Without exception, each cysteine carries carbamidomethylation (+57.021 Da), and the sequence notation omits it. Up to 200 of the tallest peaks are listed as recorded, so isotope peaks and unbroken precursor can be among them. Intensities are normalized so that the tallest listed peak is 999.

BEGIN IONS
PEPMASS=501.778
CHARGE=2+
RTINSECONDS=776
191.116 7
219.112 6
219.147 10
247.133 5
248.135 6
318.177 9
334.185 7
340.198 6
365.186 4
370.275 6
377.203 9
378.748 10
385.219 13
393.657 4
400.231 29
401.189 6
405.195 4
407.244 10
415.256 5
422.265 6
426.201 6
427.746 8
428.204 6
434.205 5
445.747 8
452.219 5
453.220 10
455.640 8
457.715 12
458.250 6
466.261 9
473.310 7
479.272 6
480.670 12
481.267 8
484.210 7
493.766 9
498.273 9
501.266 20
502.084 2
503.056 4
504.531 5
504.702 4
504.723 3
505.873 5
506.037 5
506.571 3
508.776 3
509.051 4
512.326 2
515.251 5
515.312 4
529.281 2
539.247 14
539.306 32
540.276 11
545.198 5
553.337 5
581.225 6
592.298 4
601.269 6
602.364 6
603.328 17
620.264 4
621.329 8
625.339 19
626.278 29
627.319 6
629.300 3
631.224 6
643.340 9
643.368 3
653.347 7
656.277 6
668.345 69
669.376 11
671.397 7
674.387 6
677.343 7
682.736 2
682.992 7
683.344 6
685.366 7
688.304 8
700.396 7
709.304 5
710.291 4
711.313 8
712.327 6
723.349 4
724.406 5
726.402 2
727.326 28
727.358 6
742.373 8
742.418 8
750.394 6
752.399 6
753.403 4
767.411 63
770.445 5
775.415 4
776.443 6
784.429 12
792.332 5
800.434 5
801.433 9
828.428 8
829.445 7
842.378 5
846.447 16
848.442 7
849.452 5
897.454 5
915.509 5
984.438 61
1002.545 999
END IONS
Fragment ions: 191.116 -> a2, 219.112 -> b2, 318.177 -> b3, 334.185 -> y5-H2O²⁺, 400.231 -> y3, 466.261 -> y7²⁺, 539.306 -> y4-NH3, 603.328 -> b5, 668.345 -> y5-NH3, 683.344 -> b6-NH3, 685.366 -> y5, 767.411 -> y6-NH3, 784.429 -> y6, 828.428 -> b7, 1002.545 -> parent
Call: AFVERPQR
Conf.: highly likely, 90%
Molecular formula: C44H71N15O12
Share of listed intensity explained: 63%
Bonds covered: 5 of 7
Neutral mass: 1001.541 Da
Apparently also in the isolation window: QFTSSSSMK, charge 2, m/z 501.73; its peaks: 365.186 -> y3, 452.219 -> y4, 539.247 -> y5, 626.278 -> y6, 727.326 -> y7

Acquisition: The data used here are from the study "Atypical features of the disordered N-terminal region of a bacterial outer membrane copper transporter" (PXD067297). The sample was prepared from Caulobacter vibrioides NA1000. Sample details: strain: NA1000; medium: PYE. The proteins had been digested by trypsin. The measurements were made on timsTOF Pro.